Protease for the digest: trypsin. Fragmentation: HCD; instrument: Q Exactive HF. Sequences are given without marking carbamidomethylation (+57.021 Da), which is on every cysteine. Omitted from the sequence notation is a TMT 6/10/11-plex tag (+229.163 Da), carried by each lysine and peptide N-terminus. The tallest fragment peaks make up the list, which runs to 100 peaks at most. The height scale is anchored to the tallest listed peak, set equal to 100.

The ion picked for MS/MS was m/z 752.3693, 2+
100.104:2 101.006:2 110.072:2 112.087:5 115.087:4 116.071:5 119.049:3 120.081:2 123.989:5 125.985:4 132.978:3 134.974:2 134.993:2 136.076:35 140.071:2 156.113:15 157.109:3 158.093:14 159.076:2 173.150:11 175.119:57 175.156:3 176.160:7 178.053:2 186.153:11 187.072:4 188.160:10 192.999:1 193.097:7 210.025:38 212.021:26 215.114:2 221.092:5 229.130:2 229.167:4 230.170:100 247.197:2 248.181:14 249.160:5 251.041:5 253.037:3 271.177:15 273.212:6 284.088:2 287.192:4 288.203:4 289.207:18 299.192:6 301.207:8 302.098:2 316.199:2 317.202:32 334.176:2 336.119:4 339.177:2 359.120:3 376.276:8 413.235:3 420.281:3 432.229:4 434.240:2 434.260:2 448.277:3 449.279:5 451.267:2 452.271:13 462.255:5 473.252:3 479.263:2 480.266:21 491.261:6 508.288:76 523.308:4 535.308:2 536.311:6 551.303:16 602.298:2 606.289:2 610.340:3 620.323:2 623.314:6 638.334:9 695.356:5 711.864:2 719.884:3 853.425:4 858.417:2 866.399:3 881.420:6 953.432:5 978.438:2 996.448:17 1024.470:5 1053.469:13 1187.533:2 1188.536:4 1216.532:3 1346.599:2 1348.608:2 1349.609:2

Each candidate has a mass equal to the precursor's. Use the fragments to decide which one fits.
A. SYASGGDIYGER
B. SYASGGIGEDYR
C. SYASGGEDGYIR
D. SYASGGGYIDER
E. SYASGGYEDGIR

Option C. The number of matched b and y ions is 10 for A, 10 for B, 18 for C, 10 for D and 12 for E.

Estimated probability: 99%
Ions assigned: 175.119 (y1), 288.203 (y2), 451.267 (y3), 508.288 (y4), 623.314 (y5), 866.399 (y8), 953.432 (y9), 1024.470 (y10), 1187.533 (y11), 317.202 (b1), 480.266 (b2), 551.303 (b3), 638.334 (b4), 695.356 (b5), 881.420 (b7), 996.448 (b8), 1053.469 (b9), 1216.532 (b10), 157.109 (y1-H2O), 158.093 (y1-NH3), 271.177 (y2-NH3), 434.240 (y3-NH3), 491.261 (y4-NH3), 606.289 (y5-NH3), 462.255 (b2-H2O), 620.323 (b4-H2O), 978.438 (b8-H2O), 289.207 (a1), 452.271 (a2), 523.308 (a3), 610.340 (a4), 853.425 (a7), 1188.536 (a10), 159.076 (int AS), 187.072 (int GE), 193.097 (int GY-CO), 221.092 (int GY), 284.088 (int GED-H2O), 302.098 (int GED), 334.176 (int GYI), 336.119 (int DGY), 359.120 (int GGED), 112.087 (imm(R-NH3)), 136.076 (imm(Y)), 230.170 (tag ion)